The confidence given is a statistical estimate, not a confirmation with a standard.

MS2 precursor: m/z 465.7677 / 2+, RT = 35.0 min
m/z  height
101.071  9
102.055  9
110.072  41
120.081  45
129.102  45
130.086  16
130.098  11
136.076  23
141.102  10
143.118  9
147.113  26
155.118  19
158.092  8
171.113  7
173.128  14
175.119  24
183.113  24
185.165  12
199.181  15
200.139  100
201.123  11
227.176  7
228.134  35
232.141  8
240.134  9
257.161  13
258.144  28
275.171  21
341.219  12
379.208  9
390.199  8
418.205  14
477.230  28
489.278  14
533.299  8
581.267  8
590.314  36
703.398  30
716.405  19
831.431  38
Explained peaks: y1 +K 147.113, y2 +Q 275.171, y3 +D 390.199, y4 +S 477.230, y5 +L 590.314, y6 +I 703.398, b2 +NL 228.134, b3 +I 341.219, y1-H2O 129.102, y1-NH3 130.086, y2-H2O 257.161, y2-NH3 258.144, a2 200.139, internal-LS-CO 173.128, internal-LS-H2O 183.113, internal-LI-CO 199.181, internal-LS 201.123, internal-LI 227.176, immonium Q 101.071
Possible peptides:
1. NLILSDQK [0.99]
Modifications: none
Explained intensity: 58%
Bond coverage: 6 of 7
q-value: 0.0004
Source protein: LD20667p (Zir, Q9VPI9)
Protein's organism: Drosophila melanogaster
Measured neutral mass: 929.521 Da

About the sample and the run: Species: Drosophila melanogaster. Digestion was done with trypsin. Instrument: Q Exactive (fragmentation by HCD).